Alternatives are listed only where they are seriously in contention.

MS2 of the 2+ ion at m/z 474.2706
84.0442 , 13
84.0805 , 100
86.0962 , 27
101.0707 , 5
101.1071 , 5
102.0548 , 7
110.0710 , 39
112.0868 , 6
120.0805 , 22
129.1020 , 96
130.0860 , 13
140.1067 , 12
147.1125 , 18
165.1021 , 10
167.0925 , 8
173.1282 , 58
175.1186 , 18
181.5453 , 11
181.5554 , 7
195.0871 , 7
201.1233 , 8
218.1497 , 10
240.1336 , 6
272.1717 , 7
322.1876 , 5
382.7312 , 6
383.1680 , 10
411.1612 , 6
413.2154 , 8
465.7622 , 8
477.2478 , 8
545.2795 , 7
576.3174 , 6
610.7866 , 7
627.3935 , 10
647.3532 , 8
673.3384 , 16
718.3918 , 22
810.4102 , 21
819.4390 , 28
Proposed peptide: KTAAVC[Carbamidomethyl]VAK [99%]
Theoretical neutral mass: 946.5270 Da
Precursor error: -0.4 ppm
Matched intensity: 48%
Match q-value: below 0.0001
Measured neutral mass: 946.527 Da
Order not fixed by the main ion series: C6-V7
Fragment ions: 84.0805 (immonium K-NH3) | 101.1071 (a_1) | 129.1020 (y_1-H2O) | 130.0860 (y_1-NH3) | 147.1125 (y_1) | 201.1233 (y_2-NH3) | 218.1497 (y_2) | 465.7622 (prec-NH3++) | 477.2478 (y_4) | 576.3174 (y_5) | 647.3532 (y_6) | 718.3918 (y_7) | 819.4390 (y_8)

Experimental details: The study covers Escherichia coli and Homo sapiens. Sample conditions: strain: A549; material: cells; treatment: 4% formaldehyde fixation; dose: 1 mM labeling reagent; time: 30 min labeling; medium: Ham's F-12K with 10% FBS. The digesting enzyme was trypsin. Measured on Orbitrap Eclipse (HCD).